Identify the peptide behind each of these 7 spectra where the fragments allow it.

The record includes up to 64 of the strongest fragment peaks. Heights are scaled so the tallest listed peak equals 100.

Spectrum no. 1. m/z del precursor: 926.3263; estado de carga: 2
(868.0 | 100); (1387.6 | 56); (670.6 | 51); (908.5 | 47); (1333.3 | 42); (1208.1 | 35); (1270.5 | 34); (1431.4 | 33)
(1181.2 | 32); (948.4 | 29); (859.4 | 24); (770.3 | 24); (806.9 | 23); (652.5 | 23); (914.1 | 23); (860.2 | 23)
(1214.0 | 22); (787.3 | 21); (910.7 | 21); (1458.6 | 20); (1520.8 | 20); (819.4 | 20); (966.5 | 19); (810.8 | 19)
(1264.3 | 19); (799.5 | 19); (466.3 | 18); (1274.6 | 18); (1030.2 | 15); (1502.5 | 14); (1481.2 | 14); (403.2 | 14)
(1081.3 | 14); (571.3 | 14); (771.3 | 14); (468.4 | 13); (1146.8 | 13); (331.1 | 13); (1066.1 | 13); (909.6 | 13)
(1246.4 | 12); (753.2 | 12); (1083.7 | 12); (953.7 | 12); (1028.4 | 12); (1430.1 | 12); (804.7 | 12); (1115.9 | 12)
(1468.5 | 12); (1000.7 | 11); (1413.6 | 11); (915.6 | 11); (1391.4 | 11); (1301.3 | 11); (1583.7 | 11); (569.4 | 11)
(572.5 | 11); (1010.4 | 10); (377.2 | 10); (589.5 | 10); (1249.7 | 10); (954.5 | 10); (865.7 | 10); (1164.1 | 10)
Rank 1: no confident match

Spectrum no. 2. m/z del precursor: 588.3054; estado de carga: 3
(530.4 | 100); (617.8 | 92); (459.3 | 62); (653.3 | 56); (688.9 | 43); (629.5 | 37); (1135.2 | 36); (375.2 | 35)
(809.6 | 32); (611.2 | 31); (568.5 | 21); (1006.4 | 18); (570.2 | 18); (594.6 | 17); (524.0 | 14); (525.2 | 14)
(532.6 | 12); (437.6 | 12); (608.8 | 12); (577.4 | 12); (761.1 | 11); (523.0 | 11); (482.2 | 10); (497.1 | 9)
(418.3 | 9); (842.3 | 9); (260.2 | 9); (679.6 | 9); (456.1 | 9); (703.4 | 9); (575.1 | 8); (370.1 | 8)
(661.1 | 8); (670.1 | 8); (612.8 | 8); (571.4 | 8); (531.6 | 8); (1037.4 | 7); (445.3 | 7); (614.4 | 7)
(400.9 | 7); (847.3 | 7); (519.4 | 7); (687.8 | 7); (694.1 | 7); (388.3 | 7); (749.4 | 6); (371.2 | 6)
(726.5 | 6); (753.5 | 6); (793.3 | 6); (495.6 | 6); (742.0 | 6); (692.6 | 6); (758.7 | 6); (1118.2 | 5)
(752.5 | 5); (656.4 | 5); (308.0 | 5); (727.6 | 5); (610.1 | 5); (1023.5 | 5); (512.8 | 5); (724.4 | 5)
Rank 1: unidentified

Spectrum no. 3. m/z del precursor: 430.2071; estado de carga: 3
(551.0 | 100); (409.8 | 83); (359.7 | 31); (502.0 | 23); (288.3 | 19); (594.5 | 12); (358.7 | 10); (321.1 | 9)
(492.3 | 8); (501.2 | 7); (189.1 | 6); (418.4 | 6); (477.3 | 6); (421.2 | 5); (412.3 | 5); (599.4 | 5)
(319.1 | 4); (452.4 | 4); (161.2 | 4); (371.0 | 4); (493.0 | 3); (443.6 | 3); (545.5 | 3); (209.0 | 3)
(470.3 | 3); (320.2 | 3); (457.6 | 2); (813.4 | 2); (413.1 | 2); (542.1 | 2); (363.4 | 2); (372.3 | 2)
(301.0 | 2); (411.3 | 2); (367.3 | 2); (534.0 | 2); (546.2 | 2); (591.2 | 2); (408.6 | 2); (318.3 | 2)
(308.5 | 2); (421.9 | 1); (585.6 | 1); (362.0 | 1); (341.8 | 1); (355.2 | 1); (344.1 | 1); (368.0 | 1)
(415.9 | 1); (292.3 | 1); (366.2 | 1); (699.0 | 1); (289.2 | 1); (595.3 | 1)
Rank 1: unidentified

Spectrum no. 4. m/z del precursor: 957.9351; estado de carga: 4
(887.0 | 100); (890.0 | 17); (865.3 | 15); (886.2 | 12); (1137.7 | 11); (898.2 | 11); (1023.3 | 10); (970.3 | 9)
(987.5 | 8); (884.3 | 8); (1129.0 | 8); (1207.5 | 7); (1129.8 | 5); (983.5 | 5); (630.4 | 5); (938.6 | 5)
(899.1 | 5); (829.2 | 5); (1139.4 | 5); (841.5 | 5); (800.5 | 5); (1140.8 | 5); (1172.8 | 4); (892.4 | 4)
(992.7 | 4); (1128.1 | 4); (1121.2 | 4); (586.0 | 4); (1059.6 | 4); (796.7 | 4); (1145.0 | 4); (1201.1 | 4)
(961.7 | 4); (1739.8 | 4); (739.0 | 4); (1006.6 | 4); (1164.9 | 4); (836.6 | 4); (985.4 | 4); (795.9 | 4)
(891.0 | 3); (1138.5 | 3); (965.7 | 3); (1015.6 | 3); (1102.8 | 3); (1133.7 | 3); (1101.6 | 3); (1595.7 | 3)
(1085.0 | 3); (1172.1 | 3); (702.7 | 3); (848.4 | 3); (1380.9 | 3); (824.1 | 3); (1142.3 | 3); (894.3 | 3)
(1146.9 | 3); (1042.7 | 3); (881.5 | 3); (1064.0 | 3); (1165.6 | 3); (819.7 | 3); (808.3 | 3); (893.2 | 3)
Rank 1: unidentified

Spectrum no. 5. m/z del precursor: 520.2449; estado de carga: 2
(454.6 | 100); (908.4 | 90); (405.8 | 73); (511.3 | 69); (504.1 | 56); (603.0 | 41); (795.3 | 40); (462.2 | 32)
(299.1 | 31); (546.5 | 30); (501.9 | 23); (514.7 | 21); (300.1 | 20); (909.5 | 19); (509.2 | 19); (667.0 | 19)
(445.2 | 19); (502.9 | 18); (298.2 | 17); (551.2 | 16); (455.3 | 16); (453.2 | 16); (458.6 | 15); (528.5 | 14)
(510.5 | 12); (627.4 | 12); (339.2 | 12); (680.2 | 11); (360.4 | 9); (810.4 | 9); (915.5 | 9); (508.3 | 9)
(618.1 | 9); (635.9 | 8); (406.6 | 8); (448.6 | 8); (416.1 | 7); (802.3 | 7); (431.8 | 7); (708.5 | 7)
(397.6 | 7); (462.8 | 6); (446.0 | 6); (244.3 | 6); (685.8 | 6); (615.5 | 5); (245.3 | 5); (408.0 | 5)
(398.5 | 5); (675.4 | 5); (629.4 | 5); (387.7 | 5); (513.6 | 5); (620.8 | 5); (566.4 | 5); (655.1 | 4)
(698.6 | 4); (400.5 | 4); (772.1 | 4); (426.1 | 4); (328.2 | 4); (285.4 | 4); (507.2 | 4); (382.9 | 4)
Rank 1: none found

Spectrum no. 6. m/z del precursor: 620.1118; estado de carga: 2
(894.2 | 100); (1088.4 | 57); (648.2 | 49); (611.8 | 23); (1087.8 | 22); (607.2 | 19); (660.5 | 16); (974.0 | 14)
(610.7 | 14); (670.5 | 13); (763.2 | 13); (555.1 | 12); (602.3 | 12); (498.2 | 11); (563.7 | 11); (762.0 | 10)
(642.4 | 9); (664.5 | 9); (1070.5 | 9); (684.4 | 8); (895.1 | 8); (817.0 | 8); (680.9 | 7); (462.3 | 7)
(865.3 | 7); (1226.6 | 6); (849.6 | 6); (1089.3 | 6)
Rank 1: no peptide assigned

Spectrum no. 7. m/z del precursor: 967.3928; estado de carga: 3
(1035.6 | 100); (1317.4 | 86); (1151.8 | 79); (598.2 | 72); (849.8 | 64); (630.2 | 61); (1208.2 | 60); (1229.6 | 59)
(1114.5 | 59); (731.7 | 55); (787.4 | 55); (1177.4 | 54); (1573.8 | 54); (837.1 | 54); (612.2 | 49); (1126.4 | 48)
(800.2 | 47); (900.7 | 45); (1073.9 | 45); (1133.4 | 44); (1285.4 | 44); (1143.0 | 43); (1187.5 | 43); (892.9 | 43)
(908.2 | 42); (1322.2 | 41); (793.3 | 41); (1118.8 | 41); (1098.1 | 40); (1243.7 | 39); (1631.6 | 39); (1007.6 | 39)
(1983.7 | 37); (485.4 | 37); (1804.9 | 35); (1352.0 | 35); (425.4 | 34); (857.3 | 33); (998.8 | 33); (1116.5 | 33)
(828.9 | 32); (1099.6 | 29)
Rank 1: unidentified

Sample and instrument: The study asks which phosphorylation events depend on the kinase TAR1 in Chlamydomonas reinhardtii under photoautotrophic nitrogen-deficient conditions with air containing 5% CO2. Wild type, the tar1-1 mutant and a third line (C1, probably a complemented line) were sampled at 0, 0.5 and 6 h, with four replicates each, for phosphoproteomics. Protease used: trypsin. Spectra were acquired on LTQ Orbitrap. Fragment m/z values are accurate only to about 0.5.